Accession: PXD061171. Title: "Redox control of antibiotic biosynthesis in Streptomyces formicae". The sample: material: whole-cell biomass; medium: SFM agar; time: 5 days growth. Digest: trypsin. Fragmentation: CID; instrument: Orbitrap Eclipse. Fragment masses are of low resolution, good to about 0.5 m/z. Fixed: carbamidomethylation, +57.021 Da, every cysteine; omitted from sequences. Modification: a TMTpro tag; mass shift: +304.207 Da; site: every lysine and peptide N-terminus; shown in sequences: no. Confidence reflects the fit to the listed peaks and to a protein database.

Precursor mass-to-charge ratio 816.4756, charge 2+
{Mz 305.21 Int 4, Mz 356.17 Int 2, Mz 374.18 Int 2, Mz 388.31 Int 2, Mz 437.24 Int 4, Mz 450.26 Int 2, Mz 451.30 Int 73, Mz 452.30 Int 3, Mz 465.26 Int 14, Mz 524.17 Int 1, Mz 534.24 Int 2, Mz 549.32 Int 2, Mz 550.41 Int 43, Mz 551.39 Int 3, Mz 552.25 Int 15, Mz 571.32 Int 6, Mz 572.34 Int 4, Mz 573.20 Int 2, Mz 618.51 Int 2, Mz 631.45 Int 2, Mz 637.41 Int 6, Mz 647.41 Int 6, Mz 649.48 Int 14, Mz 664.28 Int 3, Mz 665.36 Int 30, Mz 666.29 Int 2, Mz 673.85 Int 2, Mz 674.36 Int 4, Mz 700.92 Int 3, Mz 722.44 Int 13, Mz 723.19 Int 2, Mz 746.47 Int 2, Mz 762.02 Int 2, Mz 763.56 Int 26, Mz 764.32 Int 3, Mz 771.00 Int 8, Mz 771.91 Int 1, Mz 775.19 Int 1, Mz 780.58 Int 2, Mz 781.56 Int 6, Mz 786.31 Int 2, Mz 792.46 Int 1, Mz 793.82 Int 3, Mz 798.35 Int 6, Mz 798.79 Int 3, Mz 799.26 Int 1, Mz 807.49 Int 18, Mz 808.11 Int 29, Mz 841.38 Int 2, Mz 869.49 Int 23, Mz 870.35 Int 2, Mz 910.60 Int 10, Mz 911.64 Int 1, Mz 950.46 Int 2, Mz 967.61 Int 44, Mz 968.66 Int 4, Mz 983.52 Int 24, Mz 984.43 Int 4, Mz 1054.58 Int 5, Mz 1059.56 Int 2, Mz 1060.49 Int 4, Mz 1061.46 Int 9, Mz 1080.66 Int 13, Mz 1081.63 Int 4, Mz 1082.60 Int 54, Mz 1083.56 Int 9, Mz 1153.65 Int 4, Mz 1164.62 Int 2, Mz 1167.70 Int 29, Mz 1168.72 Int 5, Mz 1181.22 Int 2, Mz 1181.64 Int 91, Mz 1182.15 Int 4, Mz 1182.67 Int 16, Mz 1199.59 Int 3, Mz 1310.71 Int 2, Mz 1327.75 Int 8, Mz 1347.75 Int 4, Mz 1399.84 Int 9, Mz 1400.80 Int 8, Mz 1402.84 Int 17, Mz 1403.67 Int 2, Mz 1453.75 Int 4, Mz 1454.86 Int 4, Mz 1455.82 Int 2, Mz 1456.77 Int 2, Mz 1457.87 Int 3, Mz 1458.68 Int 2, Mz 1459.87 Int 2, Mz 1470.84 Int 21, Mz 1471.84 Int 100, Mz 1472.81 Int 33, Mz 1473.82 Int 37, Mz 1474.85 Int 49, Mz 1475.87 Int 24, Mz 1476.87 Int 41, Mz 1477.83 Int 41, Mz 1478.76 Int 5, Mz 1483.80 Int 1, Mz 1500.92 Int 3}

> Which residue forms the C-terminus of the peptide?
Residue: lysine (K).

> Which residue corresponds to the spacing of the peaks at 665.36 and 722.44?
A difference of 57.08 is observed; it matches glycine (G), residue mass 57.02.

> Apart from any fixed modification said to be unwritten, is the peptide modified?
None to report.

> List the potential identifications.
CSLGFNVVK (0.99)

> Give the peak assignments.
451.30 = y1 | 550.41 = y2 | 649.48 = y3 | 763.56 = y4 | 910.60 = y5 | 967.61 = y6 | 1080.66 = y7 | 1167.70 = y8 | 465.26 = b1 | 552.25 = b2 | 665.36 = b3 | 722.44 = b4 | 869.49 = b5 | 983.52 = b6 | 1082.60 = b7 | 1181.64 = b8 | 746.47 = y4-NH3 | 647.41 = b3-H2O | 1164.62 = b8-NH3 | 437.24 = a1 | 637.41 = a3 | 1054.58 = a7 | 1153.65 = a8 | 807.49 = prec-H2O²⁺ | 452.30 = y1 isotope | 551.39 = y2 isotope | 666.29 = b3 isotope | 870.35 = b5 isotope | 911.64 = y5 isotope | 968.66 = y6 isotope | 984.43 = b6 isotope | 1081.63 = y7 isotope | 1083.56 = b7 isotope | 1168.72 = y8 isotope

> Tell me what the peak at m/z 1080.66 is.
That peak, m/z 1080.66, is y7: the last 7 residues (LGFNVVK), charge 1+.